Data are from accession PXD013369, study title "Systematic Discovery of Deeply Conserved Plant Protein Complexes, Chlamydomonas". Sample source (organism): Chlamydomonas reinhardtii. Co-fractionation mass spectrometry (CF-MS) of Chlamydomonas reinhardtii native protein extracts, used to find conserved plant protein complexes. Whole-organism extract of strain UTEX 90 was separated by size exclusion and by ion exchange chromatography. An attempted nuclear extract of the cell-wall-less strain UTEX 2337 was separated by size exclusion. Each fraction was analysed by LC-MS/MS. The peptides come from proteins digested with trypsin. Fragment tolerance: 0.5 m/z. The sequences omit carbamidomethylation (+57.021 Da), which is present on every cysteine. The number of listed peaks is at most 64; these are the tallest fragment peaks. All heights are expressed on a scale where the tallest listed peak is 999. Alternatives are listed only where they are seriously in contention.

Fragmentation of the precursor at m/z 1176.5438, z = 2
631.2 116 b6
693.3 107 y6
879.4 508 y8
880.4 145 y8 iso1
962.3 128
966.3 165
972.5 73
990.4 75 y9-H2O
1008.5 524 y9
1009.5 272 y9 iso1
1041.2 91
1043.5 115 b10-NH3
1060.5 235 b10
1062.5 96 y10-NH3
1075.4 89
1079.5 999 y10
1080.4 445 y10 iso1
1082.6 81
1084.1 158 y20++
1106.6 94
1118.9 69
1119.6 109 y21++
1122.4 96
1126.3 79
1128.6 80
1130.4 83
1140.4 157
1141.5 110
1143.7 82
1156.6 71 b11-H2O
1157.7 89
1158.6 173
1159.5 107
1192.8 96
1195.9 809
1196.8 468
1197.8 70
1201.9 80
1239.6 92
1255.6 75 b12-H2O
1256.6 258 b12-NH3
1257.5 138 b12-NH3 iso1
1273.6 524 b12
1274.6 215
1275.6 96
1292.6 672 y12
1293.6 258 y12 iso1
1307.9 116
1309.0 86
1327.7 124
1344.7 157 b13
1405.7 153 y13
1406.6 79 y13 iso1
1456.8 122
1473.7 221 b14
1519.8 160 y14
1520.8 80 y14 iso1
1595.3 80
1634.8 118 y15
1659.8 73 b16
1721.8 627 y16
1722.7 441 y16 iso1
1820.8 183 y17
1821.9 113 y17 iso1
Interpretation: NASMQVSDNLNVAEGENSTMLK (confident)
PTMs: none | Monoisotopic mass: 2351.0733 Da | Matched intensity: 66% | Cleavages seen: 12 of 21 | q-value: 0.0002 | Taxon: Chlamydomonas reinhardtii | Order not fixed by the main ion series: S3-Q5, N11-V12, G15-E16, N17-K22